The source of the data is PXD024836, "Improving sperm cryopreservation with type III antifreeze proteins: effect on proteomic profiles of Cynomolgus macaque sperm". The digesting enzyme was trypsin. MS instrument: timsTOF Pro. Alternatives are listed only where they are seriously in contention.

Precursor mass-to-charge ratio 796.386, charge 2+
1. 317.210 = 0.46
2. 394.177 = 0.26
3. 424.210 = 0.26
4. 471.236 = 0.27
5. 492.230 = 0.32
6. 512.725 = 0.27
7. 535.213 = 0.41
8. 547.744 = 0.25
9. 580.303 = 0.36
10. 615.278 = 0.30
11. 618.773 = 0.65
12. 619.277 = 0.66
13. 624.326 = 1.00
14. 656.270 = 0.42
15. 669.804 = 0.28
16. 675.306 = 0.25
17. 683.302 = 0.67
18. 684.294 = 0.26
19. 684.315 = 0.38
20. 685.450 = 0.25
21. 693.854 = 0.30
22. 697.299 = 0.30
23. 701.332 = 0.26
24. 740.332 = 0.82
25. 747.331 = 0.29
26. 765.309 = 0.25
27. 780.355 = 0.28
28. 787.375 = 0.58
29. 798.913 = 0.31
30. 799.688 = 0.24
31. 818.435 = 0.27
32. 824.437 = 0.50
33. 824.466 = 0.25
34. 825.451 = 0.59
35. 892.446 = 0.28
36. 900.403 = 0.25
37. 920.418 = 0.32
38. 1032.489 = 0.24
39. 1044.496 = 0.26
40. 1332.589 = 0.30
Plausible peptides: {"LIEDHC(cam)SLGSYGLK": "70%"}
Precursor neutral mass: 1590.757 Da
Peak identities: y6+ 624.326, y12++ 683.302, y11++ iso1 619.277, y11++ 618.773, precursor-H2O++ 787.375, y8+ 824.437, y3+ 317.210, b12+ 1332.589, b4+ 471.236, b10-H2O++ 547.744